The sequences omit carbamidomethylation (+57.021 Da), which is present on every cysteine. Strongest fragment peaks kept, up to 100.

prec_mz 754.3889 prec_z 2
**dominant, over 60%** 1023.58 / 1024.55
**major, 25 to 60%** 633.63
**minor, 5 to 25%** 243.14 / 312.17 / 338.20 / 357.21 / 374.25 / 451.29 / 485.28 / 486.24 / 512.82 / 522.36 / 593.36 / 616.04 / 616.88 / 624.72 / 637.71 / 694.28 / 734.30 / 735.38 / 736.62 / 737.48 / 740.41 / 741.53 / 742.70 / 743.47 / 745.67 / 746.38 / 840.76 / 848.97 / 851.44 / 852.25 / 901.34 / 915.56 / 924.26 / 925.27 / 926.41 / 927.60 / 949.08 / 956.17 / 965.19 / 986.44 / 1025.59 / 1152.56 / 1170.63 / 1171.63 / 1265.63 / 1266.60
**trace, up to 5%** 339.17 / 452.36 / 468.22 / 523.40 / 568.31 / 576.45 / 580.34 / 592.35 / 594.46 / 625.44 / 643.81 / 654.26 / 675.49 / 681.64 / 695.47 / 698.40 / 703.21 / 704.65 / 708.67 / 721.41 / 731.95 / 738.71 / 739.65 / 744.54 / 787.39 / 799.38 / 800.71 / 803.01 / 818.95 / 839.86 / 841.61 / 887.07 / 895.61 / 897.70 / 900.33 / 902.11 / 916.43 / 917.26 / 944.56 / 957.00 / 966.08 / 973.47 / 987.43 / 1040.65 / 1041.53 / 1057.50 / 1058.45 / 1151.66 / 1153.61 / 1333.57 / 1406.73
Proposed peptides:
* IENQPWFAAIYR, 99%
Monoisotopic mass: 1506.7619 Da
Share of listed intensity explained: 40%
Bond coverage: 9 of 11
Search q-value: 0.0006
Observed mass: 1506.763 Da
Annotated peaks: 243.14: b2; 338.20: y2; 357.21: b3; 451.29: y3; 452.36: y3 isotope; 468.22: b4-NH3; 485.28: b4; 486.24: b4 isotope; 522.36: y4; 523.40: y4 isotope; 593.36: y5; 594.46: y5 isotope; 633.63: y10²⁺; 740.41: y6; 745.67: precursor-H2O²⁺; 915.56: b7; 916.43: b7 isotope; 926.41: y7; 927.60: y7 isotope; 986.44: b8; 987.43: b8 isotope; 1023.58: y8; 1057.50: b9; 1151.66: y9; 1152.56: b10-H2O; 1170.63: b10; 1265.63: y10; 1266.60: y10 isotope

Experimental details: Source organism: Homo sapiens. Experimental condition: method: Orbitrap Fusion Lumos, trypsin digest, CID. The enzyme used for digestion was trypsin. Dissociation method: CID. The fragment scans are low resolution (about ±0.5 m/z).